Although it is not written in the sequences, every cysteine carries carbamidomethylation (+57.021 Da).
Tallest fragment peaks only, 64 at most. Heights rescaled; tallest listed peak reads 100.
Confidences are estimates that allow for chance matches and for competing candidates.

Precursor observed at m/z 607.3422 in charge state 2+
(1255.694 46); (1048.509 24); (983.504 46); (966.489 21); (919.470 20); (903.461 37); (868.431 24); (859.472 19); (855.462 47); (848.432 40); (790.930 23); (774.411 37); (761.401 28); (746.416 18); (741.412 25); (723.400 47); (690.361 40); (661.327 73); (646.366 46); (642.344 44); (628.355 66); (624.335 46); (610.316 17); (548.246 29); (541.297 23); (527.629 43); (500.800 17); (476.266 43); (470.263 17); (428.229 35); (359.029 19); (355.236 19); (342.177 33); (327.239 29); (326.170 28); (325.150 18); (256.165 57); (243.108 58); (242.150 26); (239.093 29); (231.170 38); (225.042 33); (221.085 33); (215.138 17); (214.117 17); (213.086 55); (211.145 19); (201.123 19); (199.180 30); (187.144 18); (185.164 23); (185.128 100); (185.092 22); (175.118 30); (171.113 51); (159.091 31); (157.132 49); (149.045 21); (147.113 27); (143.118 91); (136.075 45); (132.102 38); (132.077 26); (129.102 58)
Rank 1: LAAVDATVNQVL [0.99]
Modifications: none
Monoisotopic mass: 1212.6714 Da
Precursor mass error: -1.3 ppm
Bond coverage: 10 of 11
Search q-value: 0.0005
Measured neutral mass: 1212.670 Da
Peptide ends: one end was not made by the enzyme
Stretches of unproven order: L1-A2
Peak annotations:
| m/z | ion |
|---|---|
| 132.102 | y1 |
| 157.132 | a2 |
| 185.128 | b2 |
| 231.170 | y2 |
| 242.150 | internal AAV |
| 256.165 | b3 |
| 327.239 | a4 |
| 342.177 | internal VNQ |
| 355.236 | b4 |
| 470.263 | b5 |
| 541.297 | b6 |
| 624.335 | b7-H2O |
| 642.344 | b7 |
| 723.400 | b8-H2O |
| 741.412 | b8 |
| 855.462 | b9 |
| 966.489 | b10-NH3 |
| 983.504 | b10 |

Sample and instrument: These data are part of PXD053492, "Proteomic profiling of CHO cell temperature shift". Sample species: Cricetulus griseus. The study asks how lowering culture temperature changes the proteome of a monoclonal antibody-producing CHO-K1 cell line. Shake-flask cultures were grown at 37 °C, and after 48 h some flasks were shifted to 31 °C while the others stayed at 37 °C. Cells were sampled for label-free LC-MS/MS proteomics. Sample conditions: strain: CHO-K1 (monoclonal antibody producing); material: cells; medium: SFM-II; treatment: temperature shift to 31 °C. Proteins were subjected to digestion with trypsin. Data were collected with HCD fragmentation on Orbitrap Eclipse.